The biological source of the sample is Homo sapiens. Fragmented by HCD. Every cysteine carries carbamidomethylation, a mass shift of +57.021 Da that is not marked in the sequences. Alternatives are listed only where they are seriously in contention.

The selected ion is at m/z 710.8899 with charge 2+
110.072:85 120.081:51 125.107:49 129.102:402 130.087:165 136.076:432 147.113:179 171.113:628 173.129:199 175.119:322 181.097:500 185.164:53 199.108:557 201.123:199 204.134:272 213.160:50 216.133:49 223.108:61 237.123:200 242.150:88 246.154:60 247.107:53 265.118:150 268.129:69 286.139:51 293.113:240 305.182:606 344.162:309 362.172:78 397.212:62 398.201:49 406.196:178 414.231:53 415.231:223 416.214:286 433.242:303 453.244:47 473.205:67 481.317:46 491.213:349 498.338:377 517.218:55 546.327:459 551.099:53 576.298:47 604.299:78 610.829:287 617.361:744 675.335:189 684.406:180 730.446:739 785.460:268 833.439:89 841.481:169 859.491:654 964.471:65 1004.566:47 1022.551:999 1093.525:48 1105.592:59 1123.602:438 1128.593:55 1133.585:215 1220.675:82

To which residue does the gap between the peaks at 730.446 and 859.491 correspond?
The gap is 129.045, which matches glutamate (E), residue mass 129.043.

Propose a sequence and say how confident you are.
LSPTYELALQTGK
Probability correct: 0.99

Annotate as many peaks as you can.
129.102 is y1-H2O+; 130.087 is y1-NH3+; 136.076 is immonium Y; 147.113 is y1+; 171.113 is internal-PT-CO; 173.129 is a2+; 181.097 is internal-PT-H2O; 199.108 is internal-PT; 201.123 is b2+; 204.134 is y2+; 237.123 is internal-TY-CO; 242.150 is internal-LQ; 247.107 is internal-TY-H2O; 265.118 is internal-TY; 268.129 is internal-SPT-H2O; 286.139 is internal-SPT; 293.113 is internal-YE; 305.182 is y3+; 344.162 is internal-PTY-H2O; 362.172 is internal-PTY; 406.196 is internal-YEL; 415.231 is y4-H2O+; 416.214 is y4-NH3+; 433.242 is y4+; 491.213 is internal-PTYE; 546.327 is y5+; 604.299 is internal-PTYEL; 610.829 is y11++; 617.361 is y6+; 675.335 is internal-PTYELA; 730.446 is y7+; 841.481 is y8-H2O+; 859.491 is y8+; 1022.551 is y9+; 1105.592 is y10-H2O+; 1123.602 is y10+

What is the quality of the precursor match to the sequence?
The calculated m/z equals 710.8877; accordingly, the error equals +3.0 ppm.

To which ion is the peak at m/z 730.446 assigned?
That peak, m/z 730.446, is y7+: the last 7 residues (LALQTGK), charge 1+.

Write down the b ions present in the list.
b2.

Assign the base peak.
At m/z 1022.551 the ion is y9+, which denotes the last 9 residues (YELALQTGK), charge 1+.